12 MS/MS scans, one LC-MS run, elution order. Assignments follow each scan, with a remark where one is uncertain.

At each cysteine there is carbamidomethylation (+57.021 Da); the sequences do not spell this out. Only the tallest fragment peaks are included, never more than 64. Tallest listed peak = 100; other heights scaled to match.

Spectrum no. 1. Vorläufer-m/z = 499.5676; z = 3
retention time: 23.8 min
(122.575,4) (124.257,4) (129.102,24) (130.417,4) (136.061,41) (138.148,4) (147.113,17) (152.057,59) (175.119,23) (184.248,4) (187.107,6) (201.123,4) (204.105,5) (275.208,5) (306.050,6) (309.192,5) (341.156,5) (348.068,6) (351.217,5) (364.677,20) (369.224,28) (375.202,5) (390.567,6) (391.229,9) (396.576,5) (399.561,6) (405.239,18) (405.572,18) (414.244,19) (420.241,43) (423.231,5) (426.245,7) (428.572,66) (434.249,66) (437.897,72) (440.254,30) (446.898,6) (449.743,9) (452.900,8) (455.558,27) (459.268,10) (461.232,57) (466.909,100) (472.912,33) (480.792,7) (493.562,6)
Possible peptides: unidentified
Neutral mass: 1495.681 Da

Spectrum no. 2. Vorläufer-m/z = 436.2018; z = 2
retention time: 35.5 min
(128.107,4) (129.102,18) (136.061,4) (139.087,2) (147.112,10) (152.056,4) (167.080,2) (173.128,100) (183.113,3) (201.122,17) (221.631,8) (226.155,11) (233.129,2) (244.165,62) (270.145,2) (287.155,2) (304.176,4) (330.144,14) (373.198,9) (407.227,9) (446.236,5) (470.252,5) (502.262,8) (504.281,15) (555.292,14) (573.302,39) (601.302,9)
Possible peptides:
1) SIS[Phospho]PYPK, probability 95%
Precursor error: +0.2 ppm | Bonds covered: 5 of 6 | Neutral mass: 870.389 Da
Labelled peaks: 147.112 (y1), 244.165 (y2), 407.227 (y3), 504.281 (y4), 201.122 (b2), 129.102 (y1-H2O), 226.155 (y2-H2O), 573.302 (y5-H3PO4), 287.155 (y5-H3PO4++), 183.113 (b2-H2O), 270.145 (b3-H3PO4), 173.128 (a2)

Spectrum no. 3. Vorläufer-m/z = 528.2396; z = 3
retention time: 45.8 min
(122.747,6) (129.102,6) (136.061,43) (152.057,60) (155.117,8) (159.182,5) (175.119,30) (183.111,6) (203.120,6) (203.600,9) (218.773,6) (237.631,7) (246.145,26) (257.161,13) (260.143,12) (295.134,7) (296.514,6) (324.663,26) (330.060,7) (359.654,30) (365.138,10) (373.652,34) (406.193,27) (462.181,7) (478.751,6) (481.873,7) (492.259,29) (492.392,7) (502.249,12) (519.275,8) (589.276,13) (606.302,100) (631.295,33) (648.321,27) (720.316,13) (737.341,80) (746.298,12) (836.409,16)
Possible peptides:
1) IKTSST[Phospho]KS[Phospho]AICAR, probability 15%
2) IKTSS[Phospho]TKS[Phospho]AICAR, probability 15%
3) IKTS[Phospho]STKS[Phospho]AICAR, probability 15%
4) IKT[Phospho]SSTKS[Phospho]AICAR, probability 10%
Neutral mass: 1581.697 Da
Labelled peaks under the best match: 175.119 (y1), 406.193 (y3), 203.600 (y3++), 519.275 (y4), 260.143 (y4++), 589.276 (b10++), 502.249 (y4-NH3)

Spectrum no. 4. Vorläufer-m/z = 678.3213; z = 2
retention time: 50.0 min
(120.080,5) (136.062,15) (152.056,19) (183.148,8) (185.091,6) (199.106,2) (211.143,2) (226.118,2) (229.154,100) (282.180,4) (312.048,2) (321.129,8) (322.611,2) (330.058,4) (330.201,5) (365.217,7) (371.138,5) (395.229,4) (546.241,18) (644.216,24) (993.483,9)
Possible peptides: no peptide assigned
Neutral mass: 1354.628 Da

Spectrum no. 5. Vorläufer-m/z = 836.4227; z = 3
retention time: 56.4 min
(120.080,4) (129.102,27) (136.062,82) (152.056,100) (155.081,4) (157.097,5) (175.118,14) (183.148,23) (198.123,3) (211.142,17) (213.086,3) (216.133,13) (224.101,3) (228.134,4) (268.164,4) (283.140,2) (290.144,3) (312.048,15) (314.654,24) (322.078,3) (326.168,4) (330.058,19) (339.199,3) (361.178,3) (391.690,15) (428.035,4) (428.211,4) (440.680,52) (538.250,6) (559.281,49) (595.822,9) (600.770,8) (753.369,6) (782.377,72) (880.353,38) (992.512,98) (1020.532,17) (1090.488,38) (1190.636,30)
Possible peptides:
1) SKPDPEVGPLLGVQPLPGS[Phospho]PTADR, probability 99%
Precursor error: -0.2 ppm | Bonds covered: 12 of 23 | Neutral mass: 2506.246 Da
Labelled peaks: 175.118 (y1), 290.144 (y2), 361.178 (y3), 559.281 (y5), 880.353 (y8), 440.680 (y8++), 1090.488 (y10), 216.133 (b2), 157.097 (b3++), 428.211 (b4), 753.369 (b7), 1020.532 (b10), 1190.636 (b12), 595.822 (b12++), 314.654 (y6-H3PO4++), 782.377 (y8-H3PO4), 391.690 (y8-H3PO4++), 992.512 (y10-H3PO4), 600.770 (y11-H2O++), 198.123 (b2-H2O), 155.081 (int. GP), 183.148 (int. PL-CO), 211.142 (int. PL), 213.086 (int. PD), 228.134 (int. VQ), 268.164 (int. GPL), 322.078 (int. PGS[Phospho]), 326.168 (int. PEV), 339.199 (int. QPL), 538.250 (int. PDPEV)

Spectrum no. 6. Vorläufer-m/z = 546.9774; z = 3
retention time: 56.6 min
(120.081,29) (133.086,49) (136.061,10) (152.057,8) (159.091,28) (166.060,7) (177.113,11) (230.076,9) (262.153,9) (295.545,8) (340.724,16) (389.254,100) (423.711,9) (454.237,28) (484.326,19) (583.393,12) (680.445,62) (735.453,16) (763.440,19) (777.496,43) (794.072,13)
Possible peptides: unassigned
Neutral mass: 1637.910 Da

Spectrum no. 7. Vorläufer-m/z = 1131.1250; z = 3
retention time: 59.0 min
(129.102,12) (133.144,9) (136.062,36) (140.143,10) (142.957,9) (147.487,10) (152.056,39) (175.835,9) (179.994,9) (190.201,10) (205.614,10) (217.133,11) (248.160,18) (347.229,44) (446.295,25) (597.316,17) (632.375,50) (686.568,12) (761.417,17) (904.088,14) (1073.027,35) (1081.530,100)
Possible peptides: unidentified
Neutral mass: 3390.353 Da

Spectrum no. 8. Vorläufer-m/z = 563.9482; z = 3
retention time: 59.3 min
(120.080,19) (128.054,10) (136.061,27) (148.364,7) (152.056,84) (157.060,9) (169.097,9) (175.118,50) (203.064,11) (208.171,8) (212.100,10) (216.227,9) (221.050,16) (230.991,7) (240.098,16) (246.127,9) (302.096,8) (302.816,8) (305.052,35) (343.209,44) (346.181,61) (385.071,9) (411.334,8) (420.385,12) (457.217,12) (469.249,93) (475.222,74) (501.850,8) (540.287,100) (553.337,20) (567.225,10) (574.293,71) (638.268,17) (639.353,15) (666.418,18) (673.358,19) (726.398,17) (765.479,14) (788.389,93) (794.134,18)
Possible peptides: unknown
Neutral mass: 1688.823 Da

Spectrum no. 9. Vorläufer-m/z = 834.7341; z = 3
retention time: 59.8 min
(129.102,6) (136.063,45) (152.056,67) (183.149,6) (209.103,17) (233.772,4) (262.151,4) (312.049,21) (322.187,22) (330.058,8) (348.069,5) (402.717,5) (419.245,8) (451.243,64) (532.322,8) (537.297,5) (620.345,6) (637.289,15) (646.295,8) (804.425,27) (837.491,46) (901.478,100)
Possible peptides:
1) AHLPLGQSNSCGS[Phospho]VLPPSLAAM[Oxidation]AK, probability 35%
2) AHLPLGQS[Phospho]NSCGSVLPPSLAAM[Oxidation]AK, probability 25%
3) AHLPLGQSNS[Phospho]CGSVLPPSLAAM[Oxidation]AK, probability 25%
Neutral mass: 2501.180 Da
Labelled peaks under the best match: 620.345 (y6), 901.478 (y9), 451.243 (y9++), 209.103 (b2), 322.187 (b3), 532.322 (b5), 402.717 (b8++), 129.102 (y1-H2O), 419.245 (y9-CH4SO++), 646.295 (b13-H3PO4++)

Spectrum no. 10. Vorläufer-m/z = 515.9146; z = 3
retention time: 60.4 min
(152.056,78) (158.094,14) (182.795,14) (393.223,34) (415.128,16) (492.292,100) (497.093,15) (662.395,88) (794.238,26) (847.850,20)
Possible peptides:
1) ASDTS[Phospho]LTQGIVAFR, probability 20%
2) ASDTSLT[Phospho]QGIVAFR, probability 15%
3) AS[Phospho]DTSLTQGIVAFR, probability 15%
4) ASDT[Phospho]SLTQGIVAFR, probability 10%
Neutral mass: 1544.722 Da
Labelled peaks under the best match: 393.223 (y3), 492.292 (y4), 662.395 (y6), 158.094 (y1-NH3)

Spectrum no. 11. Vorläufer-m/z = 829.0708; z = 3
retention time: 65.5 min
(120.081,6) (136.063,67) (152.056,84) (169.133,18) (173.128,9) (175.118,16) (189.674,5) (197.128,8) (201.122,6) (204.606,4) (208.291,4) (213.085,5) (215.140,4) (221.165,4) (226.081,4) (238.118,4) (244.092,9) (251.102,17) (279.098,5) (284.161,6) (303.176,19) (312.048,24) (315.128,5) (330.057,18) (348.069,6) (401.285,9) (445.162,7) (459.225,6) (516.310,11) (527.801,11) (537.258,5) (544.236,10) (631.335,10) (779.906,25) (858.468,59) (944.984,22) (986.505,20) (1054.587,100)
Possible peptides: none found
Neutral mass: 2484.191 Da

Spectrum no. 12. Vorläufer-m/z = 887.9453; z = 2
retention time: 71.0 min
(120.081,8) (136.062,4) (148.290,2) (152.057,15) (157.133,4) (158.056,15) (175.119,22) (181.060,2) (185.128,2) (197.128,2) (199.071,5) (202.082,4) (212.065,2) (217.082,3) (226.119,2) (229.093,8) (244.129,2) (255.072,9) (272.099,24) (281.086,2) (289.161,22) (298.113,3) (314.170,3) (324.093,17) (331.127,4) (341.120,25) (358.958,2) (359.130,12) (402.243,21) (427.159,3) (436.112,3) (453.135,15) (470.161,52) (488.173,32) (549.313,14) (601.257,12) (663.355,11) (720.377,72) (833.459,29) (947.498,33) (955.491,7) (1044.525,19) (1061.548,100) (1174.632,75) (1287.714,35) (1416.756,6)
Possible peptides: unknown
Neutral mass: 1773.876 Da

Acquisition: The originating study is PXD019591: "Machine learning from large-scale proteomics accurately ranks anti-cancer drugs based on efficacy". Material from Homo sapiens was analysed. Conditions of this sample: material: cancer cell line. The protease used was trypsin. Spectrometer: Q Exactive Plus.